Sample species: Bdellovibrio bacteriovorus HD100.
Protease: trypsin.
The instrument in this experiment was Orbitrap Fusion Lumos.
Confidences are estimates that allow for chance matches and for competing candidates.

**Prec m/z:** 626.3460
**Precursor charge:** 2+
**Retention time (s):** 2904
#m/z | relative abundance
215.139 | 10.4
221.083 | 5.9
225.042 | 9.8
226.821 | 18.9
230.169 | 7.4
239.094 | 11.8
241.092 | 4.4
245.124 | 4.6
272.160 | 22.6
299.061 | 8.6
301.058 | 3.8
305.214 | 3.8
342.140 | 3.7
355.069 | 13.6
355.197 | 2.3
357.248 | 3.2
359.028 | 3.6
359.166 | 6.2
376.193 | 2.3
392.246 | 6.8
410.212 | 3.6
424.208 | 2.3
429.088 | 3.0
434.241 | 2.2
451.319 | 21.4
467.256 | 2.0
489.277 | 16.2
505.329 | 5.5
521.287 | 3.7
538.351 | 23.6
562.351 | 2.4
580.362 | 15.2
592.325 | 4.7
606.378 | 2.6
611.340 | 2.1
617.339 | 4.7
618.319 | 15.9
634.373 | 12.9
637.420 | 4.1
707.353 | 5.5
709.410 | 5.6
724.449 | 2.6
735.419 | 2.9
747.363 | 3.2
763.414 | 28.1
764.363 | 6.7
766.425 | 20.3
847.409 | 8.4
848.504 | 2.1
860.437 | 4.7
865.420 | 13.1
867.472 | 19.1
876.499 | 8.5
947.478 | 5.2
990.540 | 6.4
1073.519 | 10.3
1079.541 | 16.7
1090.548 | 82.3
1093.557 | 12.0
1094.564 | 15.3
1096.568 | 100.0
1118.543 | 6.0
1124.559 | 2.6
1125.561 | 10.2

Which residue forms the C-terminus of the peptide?
R, arginine.

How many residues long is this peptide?
Number of residues: 8.

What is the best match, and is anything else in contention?
[TMTpro]-SLEELNSR (confident)

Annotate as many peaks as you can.
376.193 → y3
489.277 → y4
618.319 → y5
747.363 → y6
392.246 → b1
505.329 → b2
634.373 → b3
763.414 → b4
876.499 → b5
990.540 → b6
245.124 → y2-NH3
359.166 → y3-NH3
606.378 → a3
735.419 → a4
848.504 → a5
617.339 → prec-H2O 2+
305.214 → cleaved tag

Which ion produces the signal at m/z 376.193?
mz=376.193; ion=y3; description=the last 3 residues (NSR), charge 1+